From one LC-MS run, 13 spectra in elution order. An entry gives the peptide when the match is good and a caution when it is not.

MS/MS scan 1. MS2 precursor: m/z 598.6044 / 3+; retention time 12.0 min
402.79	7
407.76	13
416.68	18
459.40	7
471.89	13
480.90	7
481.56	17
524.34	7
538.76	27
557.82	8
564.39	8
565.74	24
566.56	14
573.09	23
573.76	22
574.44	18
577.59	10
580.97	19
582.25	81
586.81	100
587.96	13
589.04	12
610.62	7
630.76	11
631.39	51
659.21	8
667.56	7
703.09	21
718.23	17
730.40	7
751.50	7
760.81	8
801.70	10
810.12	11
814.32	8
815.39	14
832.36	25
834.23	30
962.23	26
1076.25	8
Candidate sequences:
1. KAEMQDMQNSGN[Deamidated]GQVR, probable
2. KAEMQDMQNSGNGQ[Deamidated]VR, unlikely
The doubt is over which residue is modified.
Measured neutral mass: 1792.791 Da | Residues whose order the peaks leave open: K1-M4, Q5-D6, G13-Q14
Fragment assignments (best match): {"582.25": "b(10)^2", "631.39": "y(6)", "834.23": "b(7)", "538.76": "b(9)^2", "962.23": "b(8)", "832.36": "y(8)", "573.09": "b(10)-18^2", "703.09": "b(6)", "574.44": "y(5)", "416.68": "y(8)^2", "481.56": "b(8)^2", "718.23": "y(7)", "810.12": "b(15)^2", "760.81": "b(14)^2", "1076.25": "b(9)", "814.32": "y(8)-18", "459.40": "y(4)", "480.90": "y(9)^2", "610.62": "b(11)^2", "667.56": "y(12)^2"}

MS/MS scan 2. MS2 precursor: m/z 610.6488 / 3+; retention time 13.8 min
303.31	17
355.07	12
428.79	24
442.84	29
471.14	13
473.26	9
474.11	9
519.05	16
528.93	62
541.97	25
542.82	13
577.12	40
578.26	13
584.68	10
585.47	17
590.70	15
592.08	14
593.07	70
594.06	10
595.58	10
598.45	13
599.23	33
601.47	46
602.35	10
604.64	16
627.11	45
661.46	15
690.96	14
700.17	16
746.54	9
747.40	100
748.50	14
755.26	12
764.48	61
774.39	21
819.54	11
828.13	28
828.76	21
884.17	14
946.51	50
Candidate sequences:
1. GYRAEGIHGDLTQQ[Deamidated]KR, possible
2. GYRAEGIHGDLTQ[Deamidated]QKR, unlikely
The doubt is over which residue is modified.
Measured neutral mass: 1828.925 Da
Fragment assignments (best match): {"747.40": "b(7)", "528.93": "b(10)^2", "764.48": "b(14)^2", "946.51": "y(8)", "627.11": "y(11)^2 or b(12)-18^2", "577.12": "b(5)", "599.23": "y(10)^2", "442.84": "b(8)^2", "774.39": "y(6)", "828.76": "b(15)^2", "585.47": "b(11)^2", "303.31": "y(2)", "700.17": "b(13)^2", "661.46": "y(5)", "690.96": "b(13)-18^2", "748.50": "b(7) M+1", "471.14": "b(9)^2", "578.26": "b(5) M+1", "819.54": "b(15)-18^2", "474.11": "y(8)^2"}

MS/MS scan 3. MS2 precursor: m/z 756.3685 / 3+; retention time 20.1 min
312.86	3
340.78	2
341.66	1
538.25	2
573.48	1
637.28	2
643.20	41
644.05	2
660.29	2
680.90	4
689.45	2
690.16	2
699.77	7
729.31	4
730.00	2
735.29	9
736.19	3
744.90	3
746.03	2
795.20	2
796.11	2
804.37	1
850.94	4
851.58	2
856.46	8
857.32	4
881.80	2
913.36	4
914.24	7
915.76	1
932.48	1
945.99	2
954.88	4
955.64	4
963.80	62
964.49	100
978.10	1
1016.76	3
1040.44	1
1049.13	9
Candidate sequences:
1. AVGLPEGQM[Oxidation]GNSEVGHTNIGAGR, possible
Measured neutral mass: 2266.084 Da
Fragment assignments: {"963.80": "y(19)^2", "643.20": "y(19)^3", "735.29": "b(8)-17", "1049.13": "y(21)^2", "699.77": "y(21)^3", "850.94": "y(17)^2", "680.90": "y(20)^3", "736.19": "b(8)-17 M+1"}

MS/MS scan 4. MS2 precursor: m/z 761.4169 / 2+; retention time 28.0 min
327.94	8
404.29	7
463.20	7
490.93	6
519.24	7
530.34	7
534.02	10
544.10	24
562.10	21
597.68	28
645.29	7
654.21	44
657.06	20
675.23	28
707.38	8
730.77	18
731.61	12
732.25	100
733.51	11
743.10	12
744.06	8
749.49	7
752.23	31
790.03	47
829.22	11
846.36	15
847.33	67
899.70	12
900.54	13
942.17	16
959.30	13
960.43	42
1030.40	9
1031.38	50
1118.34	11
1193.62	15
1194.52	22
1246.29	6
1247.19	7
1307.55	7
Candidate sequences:
1. TLLYAIN[Deamidated]GGVDEKK, probable
Measured neutral mass: 1520.819 Da | Residues whose order the peaks leave open: T1-L2, G8-V10, E12-K14
Fragment assignments: {"732.25": "y(7)", "847.33": "y(8)", "1031.38": "y(10)", "654.21": "y(12)^2", "960.43": "y(9)", "752.23": "p-18^2", "675.23": "y(6) or b(6)", "597.68": "y(11)^2", "544.10": "b(5)-18", "1194.52": "y(11)", "562.10": "b(5)", "829.22": "y(8)-18 or b(8)-18", "1118.34": "b(11)", "327.94": "b(3)", "519.24": "y(4)", "645.29": "y(12)-18^2", "404.29": "y(3)", "1307.55": "y(12)", "463.20": "a(4)"}

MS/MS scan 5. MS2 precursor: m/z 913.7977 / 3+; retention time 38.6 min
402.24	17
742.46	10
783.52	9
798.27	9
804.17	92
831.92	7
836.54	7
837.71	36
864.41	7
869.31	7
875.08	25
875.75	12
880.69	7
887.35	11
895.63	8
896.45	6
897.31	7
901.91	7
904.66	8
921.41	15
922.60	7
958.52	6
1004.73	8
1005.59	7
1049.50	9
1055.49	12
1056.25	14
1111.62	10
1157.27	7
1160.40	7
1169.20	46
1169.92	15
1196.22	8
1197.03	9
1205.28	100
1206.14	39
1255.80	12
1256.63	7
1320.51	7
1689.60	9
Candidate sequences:
1. DLTPSDTAQLNRDYVKGFVTDIGGR with an M+1 precursor, likely
2. DLTPSDTAQLN[Deamidated]RDYVKGFVTDIGGR, unlikely
3. DLTPSDTAQ[Deamidated]LNRDYVKGFVTDIGGR, unlikely
Measured neutral mass: 2738.371 Da (M+1 peak)
Fragment assignments (best match): {"1205.28": "y(22)^2", "804.17": "y(22)^3", "1169.20": "b(21)^2", "837.71": "y(23)^3", "875.08": "y(24)^3", "402.24": "y(4)", "921.41": "y(9)", "1055.49": "y(19)^2", "1255.80": "y(23)^2", "1111.62": "b(20)^2", "742.46": "y(20)^3", "1049.50": "y(10)", "1689.60": "b(15)", "1004.73": "y(18)^2", "1196.22": "y(22)-18^2", "922.60": "y(9) M+1", "864.41": "y(8)"}

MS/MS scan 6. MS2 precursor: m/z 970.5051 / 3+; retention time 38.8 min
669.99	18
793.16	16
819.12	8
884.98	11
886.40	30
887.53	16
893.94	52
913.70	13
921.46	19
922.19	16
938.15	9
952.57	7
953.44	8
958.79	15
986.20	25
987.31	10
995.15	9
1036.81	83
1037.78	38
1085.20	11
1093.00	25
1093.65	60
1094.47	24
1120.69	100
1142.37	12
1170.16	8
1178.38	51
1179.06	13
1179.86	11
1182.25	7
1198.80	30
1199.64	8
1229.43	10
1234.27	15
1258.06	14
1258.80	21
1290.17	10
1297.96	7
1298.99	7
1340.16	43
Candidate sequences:
1. TEYC[Carbamidomethyl]GLLTEASVGQTVVAN[Deamidated]GWVNKRR, possible
2. TEYC[Carbamidomethyl]GLLTEASVGQTVVANGWVNKRR with an M+1 precursor, unlikely
3. TEYC[Carbamidomethyl]GLLTEASVGQTVVANGWVN[Deamidated]KRR, unlikely
The 1 Da shift has two readings: isotope or deamidation.
Measured neutral mass: 2908.493 Da
Fragment assignments (best match): {"1036.81": "y(19)^2", "1093.65": "y(20)^2", "893.94": "y(24)^3", "1178.38": "y(22)^2", "1340.16": "y(24)^2", "886.40": "y(16)^2", "1258.80": "y(23)^2", "922.19": "y(17)^2", "1290.17": "b(24)^2"}

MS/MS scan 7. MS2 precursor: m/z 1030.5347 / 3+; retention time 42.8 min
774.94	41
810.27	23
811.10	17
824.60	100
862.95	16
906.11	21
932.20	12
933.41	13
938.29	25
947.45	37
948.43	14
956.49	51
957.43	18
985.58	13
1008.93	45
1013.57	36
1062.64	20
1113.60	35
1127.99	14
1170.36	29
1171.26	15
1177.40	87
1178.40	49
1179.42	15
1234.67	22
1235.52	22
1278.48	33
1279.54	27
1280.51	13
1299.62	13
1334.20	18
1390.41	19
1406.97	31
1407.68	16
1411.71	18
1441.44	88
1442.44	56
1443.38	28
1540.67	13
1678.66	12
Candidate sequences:
1. YITDKEISLGYQHVYTPIMANVELYK with an M+1 precursor, probable
Measured neutral mass: 3088.582 Da (M+1 peak) | Residues whose order the peaks leave open: Y1-I2, T3-K5, S8-L9, G10-Q12, P17-L24, Y25-K26
Fragment assignments: {"824.60": "b(14)^2", "1441.44": "y(12)", "1177.40": "y(10)", "1442.44": "y(12) M+1", "956.49": "b(16)^2", "1178.40": "y(10) M+1", "774.94": "b(13)^2", "947.45": "b(16)-18^2", "1013.57": "y(17)^2", "1113.60": "y(19)^2", "1278.48": "y(11)", "1406.97": "y(24)^2", "1170.36": "y(20)^2", "1279.54": "y(11) M+1", "938.29": "y(24)^3", "1234.67": "y(21)^2", "906.11": "b(15)^2", "1390.41": "b(24)^2", "1411.71": "b(12)", "1540.67": "y(13)", "933.41": "b(8)-17", "932.20": "b(8)-18 or y(24)-18^3"}

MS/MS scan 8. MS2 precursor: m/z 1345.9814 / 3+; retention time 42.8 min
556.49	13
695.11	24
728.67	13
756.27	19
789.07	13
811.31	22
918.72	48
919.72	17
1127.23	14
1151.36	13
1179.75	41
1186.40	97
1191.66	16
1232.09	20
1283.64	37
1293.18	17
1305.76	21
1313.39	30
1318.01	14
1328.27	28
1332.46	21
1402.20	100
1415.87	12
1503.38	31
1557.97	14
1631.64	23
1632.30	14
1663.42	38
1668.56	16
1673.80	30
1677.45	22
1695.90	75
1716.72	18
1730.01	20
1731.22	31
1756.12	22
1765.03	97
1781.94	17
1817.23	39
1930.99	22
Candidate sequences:
1. SVNTATAQM[Oxidation]AQIFANVASSQYGGC[Carbamidomethyl]SADRVDEVLAPYAR with an M+1 precursor, probable
Measured neutral mass: 4034.922 Da (M+1 peak) | Residues whose order the peaks leave open: S1-V2, N3-T4, M9-I12, F13-A14, N15-V16, S18-L33, P35-A37
Fragment assignments: {"1402.20": "y(26)^2", "1765.03": "b(34)^2", "1186.40": "y(22)^2", "1695.90": "y(31)^2", "918.72": "y(8) or y(17)^2", "1817.23": "y(34)^2", "1283.64": "y(36)^3", "1731.22": "y(32)^2", "1631.64": "y(30)^2", "1930.99": "b(37)^2", "1730.01": "b(33)^2", "756.27": "b(8)-17", "1716.72": "b(17)-18", "1781.94": "y(33)^2", "1293.18": "y(24)^2", "1151.36": "y(21)^2"}

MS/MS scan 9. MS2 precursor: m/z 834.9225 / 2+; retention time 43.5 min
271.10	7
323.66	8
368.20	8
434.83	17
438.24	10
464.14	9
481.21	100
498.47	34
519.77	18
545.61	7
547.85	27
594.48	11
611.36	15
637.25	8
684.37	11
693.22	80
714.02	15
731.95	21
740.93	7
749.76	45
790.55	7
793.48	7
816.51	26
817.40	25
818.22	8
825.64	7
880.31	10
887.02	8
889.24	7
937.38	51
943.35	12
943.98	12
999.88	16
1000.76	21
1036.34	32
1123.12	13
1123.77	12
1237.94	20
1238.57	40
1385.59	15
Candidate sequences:
1. GIIFN[Deamidated]SVGNEFDLSR, confident
Measured neutral mass: 1667.830 Da | Residues whose order the peaks leave open: G1-I2, N9-E10, F11-R15
Fragment assignments: {"693.22": "y(12)^2", "937.38": "y(8)", "749.76": "y(13)^2", "1238.57": "y(11)", "1036.34": "y(9)", "1385.59": "y(12)", "1123.77": "y(10)", "684.37": "y(12)-18^2", "880.31": "y(7)", "637.25": "y(5)", "740.93": "y(13)-18^2"}

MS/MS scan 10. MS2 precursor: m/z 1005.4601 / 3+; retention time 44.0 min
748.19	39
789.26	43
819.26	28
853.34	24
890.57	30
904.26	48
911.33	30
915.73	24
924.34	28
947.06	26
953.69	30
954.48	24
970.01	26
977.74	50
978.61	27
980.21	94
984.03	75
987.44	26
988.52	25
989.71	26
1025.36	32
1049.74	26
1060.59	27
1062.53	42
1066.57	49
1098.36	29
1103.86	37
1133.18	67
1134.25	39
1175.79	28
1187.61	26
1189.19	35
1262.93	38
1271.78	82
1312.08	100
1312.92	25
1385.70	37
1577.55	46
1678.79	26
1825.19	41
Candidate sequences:
1. M[Dioxidation]AEMNAEANNIENITFEIGAAEEVM[Oxidation]PK, unlikely
2. MAEM[Dioxidation]NAEANNIENITFEIGAAEEVM[Oxidation]PK, unlikely
The doubt is over which residue is modified.
Measured neutral mass: 3013.358 Da
Fragment assignments (best match): {"977.74": "b(17)^2", "904.26": "b(16)-18^2", "1577.55": "b(14)", "789.26": "b(14)^2", "748.19": "y(6)", "1262.93": "b(23)^2", "1103.86": "y(20)^2", "1025.36": "b(18)-18^2", "890.57": "y(8)", "953.69": "y(17)^2", "1098.36": "b(20)^2", "819.26": "y(7)", "1060.59": "y(10)", "1678.79": "b(15)", "947.06": "y(9)"}

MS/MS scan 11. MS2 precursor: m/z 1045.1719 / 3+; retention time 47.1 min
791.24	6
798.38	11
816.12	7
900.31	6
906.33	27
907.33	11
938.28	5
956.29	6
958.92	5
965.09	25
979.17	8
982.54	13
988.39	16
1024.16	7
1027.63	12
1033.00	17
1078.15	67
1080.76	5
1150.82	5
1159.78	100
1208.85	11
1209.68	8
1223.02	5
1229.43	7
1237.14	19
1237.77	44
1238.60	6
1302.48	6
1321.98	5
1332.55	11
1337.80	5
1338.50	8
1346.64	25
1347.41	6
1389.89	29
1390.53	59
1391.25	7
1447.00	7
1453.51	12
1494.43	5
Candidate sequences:
1. GLALSW[Dioxidation]GVYPFVTEKPDSTDEM[Oxidation]MELAAK, possible
2. GLALSW[Dioxidation]GVYPFVTEKPDSTDEMM[Oxidation]ELAAK, possible
The doubt is over which residue is modified.
Measured neutral mass: 3132.494 Da
Fragment assignments (best match): {"1159.78": "y(20)^2", "1078.15": "y(19)^2", "1390.53": "y(24)^2", "1237.77": "y(22)^2", "906.33": "y(16)^2", "965.09": "y(25)^3", "1346.64": "y(23)^2", "1453.51": "y(13)", "798.38": "b(8)-18", "1208.85": "y(21)^2", "1447.00": "y(25)^2", "1494.43": "b(27)^2"}

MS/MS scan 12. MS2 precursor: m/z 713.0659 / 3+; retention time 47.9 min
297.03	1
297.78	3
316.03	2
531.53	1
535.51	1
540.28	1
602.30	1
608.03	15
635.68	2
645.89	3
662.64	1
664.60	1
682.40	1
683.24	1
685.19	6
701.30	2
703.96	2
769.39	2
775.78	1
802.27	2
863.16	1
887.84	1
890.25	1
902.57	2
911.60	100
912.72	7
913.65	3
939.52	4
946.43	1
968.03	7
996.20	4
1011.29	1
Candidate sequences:
1. N[Deamidated]SIPTTSILTITSNVVYGKK, possible
2. NSIPTTSILTITSNVVYGKK with an M+1 precursor, unlikely
3. NSIPTTSILTITSN[Deamidated]VVYGKK, unlikely
Measured neutral mass: 2136.176 Da
Fragment assignments (best match): {"911.60": "y(17)^2", "608.03": "y(17)^3", "968.03": "y(18)^2", "685.19": "b(7)-17", "996.20": "b(19)^2", "645.89": "y(18)^3", "297.78": "y(5)^2", "902.57": "y(17)-18^2"}

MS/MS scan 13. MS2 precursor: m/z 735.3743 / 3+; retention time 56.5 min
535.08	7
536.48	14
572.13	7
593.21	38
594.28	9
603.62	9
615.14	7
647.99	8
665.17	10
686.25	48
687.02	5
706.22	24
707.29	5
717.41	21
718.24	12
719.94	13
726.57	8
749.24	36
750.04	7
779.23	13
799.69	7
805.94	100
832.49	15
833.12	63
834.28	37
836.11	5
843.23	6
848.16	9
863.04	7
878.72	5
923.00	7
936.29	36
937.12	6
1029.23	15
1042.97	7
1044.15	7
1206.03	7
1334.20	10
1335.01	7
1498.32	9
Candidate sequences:
1. AAADYLDIPLYQYLGGFNAK with an M+1 precursor, probable
Measured neutral mass: 2203.101 Da (M+1 peak) | Residues whose order the peaks leave open: A1-L6, P9-Y11, Q12-Y13, N18-A19
Fragment assignments: {"805.94": "b(14)^2", "833.12": "b(8)", "686.25": "y(12)^2", "593.21": "y(6)", "936.29": "b(17)^2", "749.24": "b(13)^2", "706.22": "y(7)", "1029.23": "b(19)^2", "719.94": "b(7)", "594.28": "y(6) M+1", "603.62": "b(11)^2", "863.04": "b(16)^2", "799.69": "y(14)^2", "707.29": "y(7) M+1"}

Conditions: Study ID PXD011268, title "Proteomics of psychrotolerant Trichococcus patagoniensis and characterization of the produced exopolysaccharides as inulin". The sample originates from Trichococcus patagoniensis. The sample: strain: DSM 18806T; material: cells; treatment: growth at 0 °C; extract: French press lysate, in-gel tryptic digest; fraction: gel slice b. Proteolytic enzyme: trypsin. For these measurements the instrument was LTQ Orbitrap and fragmentation was done by CID. MS2 resolution: low (0.5 m/z tolerance).